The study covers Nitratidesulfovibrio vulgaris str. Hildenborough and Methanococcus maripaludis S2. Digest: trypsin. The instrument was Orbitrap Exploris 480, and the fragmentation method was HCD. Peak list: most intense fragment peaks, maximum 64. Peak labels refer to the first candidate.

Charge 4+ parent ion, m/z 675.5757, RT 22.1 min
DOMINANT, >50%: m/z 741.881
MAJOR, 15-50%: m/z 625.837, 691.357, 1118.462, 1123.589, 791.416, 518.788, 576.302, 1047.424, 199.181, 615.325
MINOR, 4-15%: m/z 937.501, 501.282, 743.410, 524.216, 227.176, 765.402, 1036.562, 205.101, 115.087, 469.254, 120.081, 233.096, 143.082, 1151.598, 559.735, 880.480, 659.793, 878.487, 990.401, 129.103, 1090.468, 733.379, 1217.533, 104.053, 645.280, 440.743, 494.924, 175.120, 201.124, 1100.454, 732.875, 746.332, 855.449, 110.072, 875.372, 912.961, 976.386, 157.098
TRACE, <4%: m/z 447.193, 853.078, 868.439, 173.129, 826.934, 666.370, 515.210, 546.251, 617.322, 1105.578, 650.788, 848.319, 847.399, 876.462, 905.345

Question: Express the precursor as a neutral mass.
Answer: From (m/z − 1.00728) × 4 we get 2698.274 Da.

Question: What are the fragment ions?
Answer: 175.120 -> y1 +R; 501.282 -> y4 +PTQ; 615.325 -> y5 +N; 880.480 -> y7 +HK; 440.743 -> y7 2+; 937.501 -> y8 +G; 469.254 -> y8 2+; 1036.562 -> y9 +V; 518.788 -> y9 2+; 1151.598 -> y10 +D; 576.302 -> y10 2+; 625.837 -> y11 2+ +V; 691.357 -> y12 2+ +M; 741.881 -> y13 2+ +T; 494.924 -> y13 3+; 791.416 -> y14 2+ +V; 826.934 -> y15 2+ +A; 855.449 -> y16 2+ +G; 912.961 -> y17 2+ +D; 853.078 -> y23 3+; 143.082 -> b2 +AA; 645.280 -> b6; 746.332 -> b7 +T; 875.372 -> b8 +E; 990.401 -> b9 +D; 1047.424 -> b10 +G; 524.216 -> b10 2+; 1118.462 -> b11 +A; 559.735 -> b11 2+; 1217.533 -> b12 +V; 659.793 -> b13 2+ +T; 617.322 -> y11-NH3 2+; 732.875 -> y13-H2O 2+; 515.210 -> b10-H2O 2+; 1100.454 -> b11-H2O; 650.788 -> b13-H2O 2+; 115.087 -> a2; 1090.468 -> a11; 129.103 -> internal VG-CO; 157.098 -> internal VG; 173.129 -> internal VT-CO; 201.124 -> internal VT; 205.101 -> internal MT-CO; 233.096 -> internal MT; 447.193 -> internal TMVD; 104.053 -> immonium M; 110.072 -> immonium H; 120.081 -> immonium F; 733.379 -> y13-H2O 2+ M+1

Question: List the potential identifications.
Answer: AAFSHMTEDGAVTMVDVGHKNPTQR
Conf.: 0.99
Competing matches: none

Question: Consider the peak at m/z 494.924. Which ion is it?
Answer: m/z 494.924: y13 3+, the last 13 residues (TMVDVGHKNPTQR), charge 3+.